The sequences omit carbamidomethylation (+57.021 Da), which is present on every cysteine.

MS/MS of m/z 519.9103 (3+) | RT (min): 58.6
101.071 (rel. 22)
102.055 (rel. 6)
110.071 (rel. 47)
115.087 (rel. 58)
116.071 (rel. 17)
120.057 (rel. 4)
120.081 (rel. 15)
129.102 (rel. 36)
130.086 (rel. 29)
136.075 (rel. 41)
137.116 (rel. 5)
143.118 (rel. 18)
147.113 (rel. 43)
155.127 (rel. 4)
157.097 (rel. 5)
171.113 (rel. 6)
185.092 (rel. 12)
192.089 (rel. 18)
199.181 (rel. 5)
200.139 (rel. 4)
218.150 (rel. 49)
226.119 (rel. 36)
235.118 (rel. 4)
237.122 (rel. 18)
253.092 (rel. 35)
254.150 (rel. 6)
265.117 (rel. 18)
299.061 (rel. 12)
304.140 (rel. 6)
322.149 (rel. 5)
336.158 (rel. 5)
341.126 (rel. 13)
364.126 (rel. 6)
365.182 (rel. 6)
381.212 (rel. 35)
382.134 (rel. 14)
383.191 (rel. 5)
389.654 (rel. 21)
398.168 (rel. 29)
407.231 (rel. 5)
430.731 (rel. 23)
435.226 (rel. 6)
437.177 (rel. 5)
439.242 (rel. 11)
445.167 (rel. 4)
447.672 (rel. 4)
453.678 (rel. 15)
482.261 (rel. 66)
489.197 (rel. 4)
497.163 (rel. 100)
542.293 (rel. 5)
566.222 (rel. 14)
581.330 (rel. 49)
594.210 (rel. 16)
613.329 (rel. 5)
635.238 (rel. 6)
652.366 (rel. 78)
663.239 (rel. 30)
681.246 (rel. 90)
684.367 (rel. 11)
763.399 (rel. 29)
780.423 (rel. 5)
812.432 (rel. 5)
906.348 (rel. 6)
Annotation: 147.11 = y1+, 218.15 = y2+, 381.21 = y3+, 482.26 = y4+, 581.33 = y5+, 652.37 = y6+, 780.42 = y7+, 439.24 = y8++, 185.09 = b2+, 322.15 = b3+, 437.18 = b4+, 566.22 = b5+, 681.25 = b6+, 341.13 = b6++, 389.65 = b7++, 906.35 = b8+, 453.68 = b8++, 489.20 = b9++, 129.10 = y1-H2O+, 130.09 = y1-NH3+, 200.14 = y2-H2O+, 763.40 = y7-NH3+, 430.73 = y8-NH3++, 304.14 = b3-H2O+, 663.24 = b6-H2O+, 445.17 = b8-NH3++, 157.10 = a2+, 143.12 = int(AV-CO), 171.11 = int(AV), 226.12 = int(PQ), 235.12 = int(PH), 237.12 = int(TY-CO), 253.09 = int(HD), 265.12 = int(TY), 336.16 = int(TYA), 364.13 = int(HDE-H2O), 382.13 = int(HDE), 435.23 = int(AVTY), 497.16 = int(HDED), 594.21 = int(PHDED), 101.07 = imm Q, 102.06 = imm E, 110.07 = imm H, 136.08 = imm Y
Matches:
1. SPHDEDPQAVTYAK: 99%
Modified residues: none | Molecular formula: C67H100N18O25 | Theoretical neutral mass: 1556.7107 Da | Mass error: -1.0 ppm | Share of listed intensity explained: 83% | Bond coverage: 12 of 13 | Protein's organism: Homo sapiens | Observed mass: 1556.709 Da

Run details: The sample was taken from Homo sapiens. Recorded for this sample: material: formalin-fixed paraffin-embedded tumor tissue; clinical group: diffuse large B-cell lymphoma; mixed: patient tumor and super-SILAC cell line standard; extract: tryptic peptides, strong anion exchange fractionation. Fragmentation: HCD.